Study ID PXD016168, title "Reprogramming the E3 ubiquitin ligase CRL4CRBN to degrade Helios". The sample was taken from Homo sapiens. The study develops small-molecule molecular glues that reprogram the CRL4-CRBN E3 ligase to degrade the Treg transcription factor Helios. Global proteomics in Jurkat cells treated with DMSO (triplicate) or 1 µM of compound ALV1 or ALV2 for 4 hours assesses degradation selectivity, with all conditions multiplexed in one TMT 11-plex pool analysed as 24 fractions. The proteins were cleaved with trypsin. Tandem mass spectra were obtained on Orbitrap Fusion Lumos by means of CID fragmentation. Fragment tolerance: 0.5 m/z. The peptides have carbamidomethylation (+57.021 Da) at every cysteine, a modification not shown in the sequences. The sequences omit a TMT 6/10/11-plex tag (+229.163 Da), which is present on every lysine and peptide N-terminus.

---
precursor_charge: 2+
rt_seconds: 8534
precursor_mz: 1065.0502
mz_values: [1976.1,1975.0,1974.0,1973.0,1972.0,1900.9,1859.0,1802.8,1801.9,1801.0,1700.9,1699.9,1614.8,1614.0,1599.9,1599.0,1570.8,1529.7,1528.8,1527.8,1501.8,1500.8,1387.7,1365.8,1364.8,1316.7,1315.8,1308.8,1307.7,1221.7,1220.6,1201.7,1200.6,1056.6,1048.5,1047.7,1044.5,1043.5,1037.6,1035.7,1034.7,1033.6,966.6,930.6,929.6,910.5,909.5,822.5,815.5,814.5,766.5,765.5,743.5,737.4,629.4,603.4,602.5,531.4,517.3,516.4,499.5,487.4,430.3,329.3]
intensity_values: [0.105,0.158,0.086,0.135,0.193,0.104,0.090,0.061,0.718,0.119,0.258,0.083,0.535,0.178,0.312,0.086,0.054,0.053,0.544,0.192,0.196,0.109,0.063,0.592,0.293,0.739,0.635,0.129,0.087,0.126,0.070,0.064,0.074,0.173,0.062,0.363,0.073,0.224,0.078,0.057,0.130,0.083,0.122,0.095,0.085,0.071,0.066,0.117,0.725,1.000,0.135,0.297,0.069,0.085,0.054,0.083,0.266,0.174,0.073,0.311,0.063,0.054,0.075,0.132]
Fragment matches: y4+ = 516.4 | y5+ +I = 629.4 | y6+ +N = 743.5 | y7+ +A = 814.5 | y8+ +D = 929.6 | y10+ +YQ = 1220.6 | y11+ +S = 1307.7 | y12+ +G = 1364.8 | y13+ +Y = 1527.8 | y15+ +TA = 1699.9 | y16+ +T = 1801.0 | b1+ +V = 329.3 | b2+ +T = 430.3 | b3+ +T = 531.4 | b4+ +A = 602.5 | b5+ +Y = 765.5 | b6+ +G = 822.5 | b7+ +S = 909.5 | b9+ +YQ = 1200.6 | b10+ +D = 1315.8 | b12+ +AN = 1500.8 | b13+ +I = 1614.0 | a5+ = 737.4 | y4+ isotope = 517.3 | b4+ isotope = 603.4 | b5+ isotope = 766.5 | b9+ isotope = 1201.7
Proposed peptide: VTTAYGSYQDANIPFPR
Certainty: 0.99
Next best: none found
PTMs: only the fixed ones
Theoretical neutral mass: 2128.0792 Da
Backbone bonds with an ion: 12 of 16
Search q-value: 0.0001
Protein: GATOR2 complex protein WDR59 (WDR59, Q6PJI9)
Location: 522-538
Taxon: Homo sapiens